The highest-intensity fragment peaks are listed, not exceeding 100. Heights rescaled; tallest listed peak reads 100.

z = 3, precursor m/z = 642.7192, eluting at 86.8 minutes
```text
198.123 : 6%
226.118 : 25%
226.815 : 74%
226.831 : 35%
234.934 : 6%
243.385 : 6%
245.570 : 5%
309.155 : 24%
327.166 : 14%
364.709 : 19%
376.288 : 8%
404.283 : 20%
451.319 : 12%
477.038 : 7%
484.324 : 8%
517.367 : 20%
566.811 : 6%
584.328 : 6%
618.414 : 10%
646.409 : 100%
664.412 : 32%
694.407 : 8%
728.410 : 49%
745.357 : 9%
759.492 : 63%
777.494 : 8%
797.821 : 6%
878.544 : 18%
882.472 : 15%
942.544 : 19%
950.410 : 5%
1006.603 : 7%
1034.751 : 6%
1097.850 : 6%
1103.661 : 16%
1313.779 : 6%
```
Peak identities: 484.324 y4+ | 728.410 y6+ +PM[Oxidation] | 364.709 y6++ | 942.544 y8+ +TL | 584.328 y10++ +PQ | 404.283 b1+ +[TMTpro]-V | 517.367 b2+ +L | 646.409 b3+ +E | 759.492 b4+ +I | 664.412 y6-CH4SO+ | 777.494 y7-CH4SO+ | 878.544 y8-CH4SO+ | 1006.603 y9-CH4SO+ | 1103.661 y10-CH4SO+ | 376.288 a1+ | 618.414 a3+ | 198.123 int(PQ-CO) | 226.118 int(PQ) | 309.155 int(PQT-H2O) | 327.166 int(PQT)
Ranked matches:
  [TMTpro]-VLEIPQTLPM[Oxidation]LPVR 0.99
Modified residues: a TMTpro tag on the N-terminus and oxidation on M10
Chemical formula: C82[13C]7H153N19[15N]2O23S
Calculated mass: 1925.1344 Da
Matched intensity: 69%
Cleavages seen: 7 of 13
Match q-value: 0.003

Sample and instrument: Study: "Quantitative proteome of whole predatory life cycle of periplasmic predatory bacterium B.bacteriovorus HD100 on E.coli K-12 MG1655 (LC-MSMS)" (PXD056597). This one is from Bdellovibrio bacteriovorus HD100. Conditions of this sample: strain: HD100 and K-12 MG1655; material: cell pellet; genotype: wild type; medium: Ca/HEPES buffer. Digestion of the proteins employed trypsin. These spectra were measured on Orbitrap Fusion Lumos.